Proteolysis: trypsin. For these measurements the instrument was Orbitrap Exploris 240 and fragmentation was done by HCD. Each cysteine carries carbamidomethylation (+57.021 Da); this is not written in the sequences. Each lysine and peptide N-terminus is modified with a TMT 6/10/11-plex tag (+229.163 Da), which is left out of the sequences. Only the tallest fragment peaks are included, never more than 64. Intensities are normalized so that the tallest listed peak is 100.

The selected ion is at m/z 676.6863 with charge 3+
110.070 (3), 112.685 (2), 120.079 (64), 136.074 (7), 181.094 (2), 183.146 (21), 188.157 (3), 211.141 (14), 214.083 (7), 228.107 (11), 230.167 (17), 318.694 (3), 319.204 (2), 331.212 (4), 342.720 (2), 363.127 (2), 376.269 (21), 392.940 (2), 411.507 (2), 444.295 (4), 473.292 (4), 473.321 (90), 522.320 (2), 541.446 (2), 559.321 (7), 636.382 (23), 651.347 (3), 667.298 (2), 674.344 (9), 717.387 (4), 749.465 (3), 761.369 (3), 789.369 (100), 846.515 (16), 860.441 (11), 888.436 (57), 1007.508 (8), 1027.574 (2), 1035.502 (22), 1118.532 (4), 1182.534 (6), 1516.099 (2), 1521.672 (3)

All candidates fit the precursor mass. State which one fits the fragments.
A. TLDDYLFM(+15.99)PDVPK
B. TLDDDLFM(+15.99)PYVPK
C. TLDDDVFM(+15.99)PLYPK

TLDDDVFM(+15.99)PLYPK, choice C. Totals of matched b and y ions: 6 for A, 7 for B and 14 for C.

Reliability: 0.99
Peak identities: {"b5+": 789.369, "y2+": 473.321, "Imm-F": 120.079, "b6+": 888.436, "y3+": 636.382, "b7+": 1035.502, "int(PL-CO)": 183.146, "y1+": 376.269, "whole tag": 230.167, "y5+": 846.515, "int(PL)": 211.141, "a6+": 860.441, "b4+": 674.344, "a7+": 1007.508, "b3+": 559.321, "Imm-Y": 136.074, "b8+": 1182.534, "b8-CH4SO+": 1118.532, "b1+": 331.212, "b2+": 444.295, "y4+": 749.465, "y3++": 318.694}